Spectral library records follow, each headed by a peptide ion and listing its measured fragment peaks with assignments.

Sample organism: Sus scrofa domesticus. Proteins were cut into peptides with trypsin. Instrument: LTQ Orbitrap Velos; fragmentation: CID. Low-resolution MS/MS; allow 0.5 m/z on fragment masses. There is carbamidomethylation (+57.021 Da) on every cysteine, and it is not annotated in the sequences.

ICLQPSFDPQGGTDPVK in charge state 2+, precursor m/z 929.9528
274.16 5 b(2)
275.27 3
296.33 2
339.43 1
343.32 4 y(3)
344.44 2
350.30 2
386.30 2
387.36 5 b(3)
388.29 1 b(3) isotope
389.30 2
402.26 5
403.29 3
404.35 6
406.41 1
407.35 1
437.40 1
447.31 2
488.38 2
498.31 2
500.22 1
515.29 11 b(4)
516.28 6
517.32 2
557.40 1
560.46 1
614.51 1
635.46 1
663.83 1
672.65 4
673.54 9 y(7)
674.48 2 y(7) isotope
700.30 1
728.59 6
737.81 1
786.44 2
829.50 1
830.40 1
846.60 3 b(7)
847.62 3
848.58 2
870.71 1
874.26 2
881.31 2
894.70 2
898.54 20 y(9)
899.54 30
900.58 10
901.59 1
961.49 6 b(8)
962.53 6
963.67 2
984.10 1
1002.77 2
1003.65 2
1013.56 8 y(10)
1014.54 11
1015.63 5
1091.05 1
1126.66 1
1128.70 1
1146.06 4
1160.71 2
1161.78 4
1162.63 3
1174.01 1
1216.61 1
1244.26 1
1245.79 2
1247.76 2
1248.79 5
1249.68 3
1283.57 1
1301.80 1
1326.83 1
1327.81 4 y(13)-NH3
1328.84 2 y(13)-NH3 isotope
1329.92 2
1344.74 46 y(13)
1345.75 100
1346.71 54
1347.69 15
1402.73 2
1455.77 1
1456.89 5
1457.92 4
1458.75 1
1472.92 2
1473.83 5
1474.77 3
1499.75 1
1516.86 3 b(14)
1517.89 5
1518.73 4
1552.96 1
1586.94 4
1587.95 1
1588.97 1
1713.92 2
1715.04 2
Chance of being right: 99%

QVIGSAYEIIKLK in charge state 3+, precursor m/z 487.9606
175.22 5
182.13 16
183.17 9
197.21 8
207.18 5
210.17 4 b(2)-H2O
211.15 11 b(2)-NH3
214.25 5
228.14 12 b(2)
229.15 3
244.35 4
251.49 4
259.23 3
260.35 9 y(2)
271.44 4
288.42 3
293.18 14
296.30 16
299.01 4
307.87 17 y(5)²⁺
322.28 4
323.64 7
324.37 18
336.24 6
341.47 3
355.44 8
362.44 3
363.39 15 y(6)-H2O²⁺
365.22 3
370.36 5
371.44 3
372.31 4
379.22 4
380.29 4
381.51 8
387.15 7
388.43 13 y(3)
401.88 8
403.36 3
405.53 3
406.39 13
408.89 4
412.48 29 y(11)³⁺
415.71 4
423.36 4
425.23 4
426.27 4
443.64 7
449.35 7
450.30 3
452.42 11
454.06 28 y(7)²⁺
456.52 5
459.34 6
460.47 8
497.41 6
501.38 41 y(4)
505.84 7
513.67 5
520.32 13
521.38 8
532.92 19 y(9)²⁺
538.28 44 b(10)²⁺
539.30 6
545.22 10
552.44 32 y(10)-H2O²⁺
557.55 3
561.33 100 y(10)²⁺
561.95 34
580.48 8
585.44 6
594.35 3
596.58 7
609.97 4
614.24 43 y(5)
615.39 8 y(5) isotope
617.94 62 y(11)²⁺
618.57 21
619.57 5
622.53 7
649.89 5
683.59 4
684.38 4
692.56 9
701.37 28 b(7)-H2O
702.43 7 b(7)-H2O isotope
723.18 63
725.47 17 y(6)-H2O
743.60 12 y(6)
744.92 4
791.53 5
805.48 4
811.45 5
830.49 34
831.57 14
832.45 4
848.62 7
849.90 6
943.66 6
1056.81 4
Chance of being right: 99%

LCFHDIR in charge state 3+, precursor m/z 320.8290
110.04 3 Imm-H
113.42 1
120.12 2
131.17 17
157.23 3
165.15 1
175.15 4 y(1)
182.68 2
211.79 1
217.17 1
225.05 1
246.32 2
247.23 1
251.07 3
257.22 10
258.11 1
262.13 1
265.65 6
266.42 1
268.16 2
270.79 14 y(4)²⁺ or b(4)-H2O²⁺
274.32 7
275.20 2
279.75 9 b(4)²⁺
280.52 3
285.25 4
286.31 1
288.27 40 y(2)
293.32 1
326.76 1
329.32 2
335.52 4
337.56 6
344.36 61 y(5)²⁺
345.31 2
378.93 2
400.34 7
403.28 18 y(3)
404.41 2 y(3) isotope
406.65 4
415.63 20
416.39 7
421.58 2
424.43 100 y(6)²⁺
425.28 4
428.38 1
445.45 2
472.44 1
540.30 5
541.36 4
543.24 3
560.29 13
561.25 3
Chance of being right: 99%